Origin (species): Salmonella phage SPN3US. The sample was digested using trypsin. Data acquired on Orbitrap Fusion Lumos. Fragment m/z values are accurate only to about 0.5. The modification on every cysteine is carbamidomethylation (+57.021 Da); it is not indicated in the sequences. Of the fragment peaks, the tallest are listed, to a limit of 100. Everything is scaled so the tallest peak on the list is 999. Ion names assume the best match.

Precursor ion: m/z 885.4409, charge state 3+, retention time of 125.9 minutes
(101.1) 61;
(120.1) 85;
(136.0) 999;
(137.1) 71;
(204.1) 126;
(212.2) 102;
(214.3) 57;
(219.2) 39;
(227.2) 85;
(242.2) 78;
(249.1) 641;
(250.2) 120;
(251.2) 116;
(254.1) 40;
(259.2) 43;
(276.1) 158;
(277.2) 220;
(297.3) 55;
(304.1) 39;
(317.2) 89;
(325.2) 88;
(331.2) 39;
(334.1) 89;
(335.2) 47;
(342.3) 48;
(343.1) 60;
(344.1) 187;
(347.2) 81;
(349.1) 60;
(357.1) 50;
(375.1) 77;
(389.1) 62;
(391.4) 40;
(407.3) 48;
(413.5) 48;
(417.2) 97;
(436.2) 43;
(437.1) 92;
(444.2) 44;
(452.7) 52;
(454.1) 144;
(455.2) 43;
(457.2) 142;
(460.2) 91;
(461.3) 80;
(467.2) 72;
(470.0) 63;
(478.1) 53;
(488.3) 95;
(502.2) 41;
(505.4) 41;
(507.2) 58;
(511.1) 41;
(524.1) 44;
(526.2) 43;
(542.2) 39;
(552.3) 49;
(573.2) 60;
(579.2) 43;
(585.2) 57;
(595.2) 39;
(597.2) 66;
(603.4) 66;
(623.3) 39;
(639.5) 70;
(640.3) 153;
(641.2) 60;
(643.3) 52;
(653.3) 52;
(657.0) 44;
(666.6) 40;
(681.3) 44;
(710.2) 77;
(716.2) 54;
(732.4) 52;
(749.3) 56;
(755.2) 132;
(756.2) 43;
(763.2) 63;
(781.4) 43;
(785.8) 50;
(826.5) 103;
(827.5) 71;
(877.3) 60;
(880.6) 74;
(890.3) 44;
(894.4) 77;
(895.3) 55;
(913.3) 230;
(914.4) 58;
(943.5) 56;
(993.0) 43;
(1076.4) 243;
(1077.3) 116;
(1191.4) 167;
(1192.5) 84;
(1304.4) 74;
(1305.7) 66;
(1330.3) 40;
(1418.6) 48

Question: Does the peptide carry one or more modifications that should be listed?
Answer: The answer is no.

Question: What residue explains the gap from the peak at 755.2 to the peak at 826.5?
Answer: Gap 71.3: alanine (A), residue mass 71.0.

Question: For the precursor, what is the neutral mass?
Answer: By the relation M = (m/z − 1.00728) × 3, M is 2653.301 Da.

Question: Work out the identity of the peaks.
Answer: 204.1 (y2 +GK) | 317.2 (y3 +L) | 454.1 (y4 +H) | 640.3 (y6 +GE) | 755.2 (y7 +D) | 826.5 (y8 +A) | 913.3 (y9 +S) | 457.2 (y9(2+)) | 1076.4 (y10 +Y) | 1191.4 (y11 +D) | 277.2 (b2 +YL) | 334.1 (b3 +G) | 653.3 (b6 +TAF) | 781.4 (b7 +Q) | 894.4 (b8 +L) | 732.4 (b13(2+)) | 437.1 (y4-NH3) | 417.2 (b4-H2O) | 488.3 (b5-H2O) | 249.1 (a2) | 120.1 (F immonium) | 136.0 (Y immonium) | 455.2 (y4 13C) | 641.2 (y6 13C) | 756.2 (y7 13C) | 827.5 (y8 13C) | 914.4 (y9 13C) | 1077.3 (y10 13C) | 1192.5 (y11 13C)

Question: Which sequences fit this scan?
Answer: YLGTAFQLIDDLLDYSADGEHLGK (99%)

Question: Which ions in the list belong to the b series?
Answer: b2, b3, b6, b7, b8 and b13.

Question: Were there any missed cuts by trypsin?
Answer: There are none.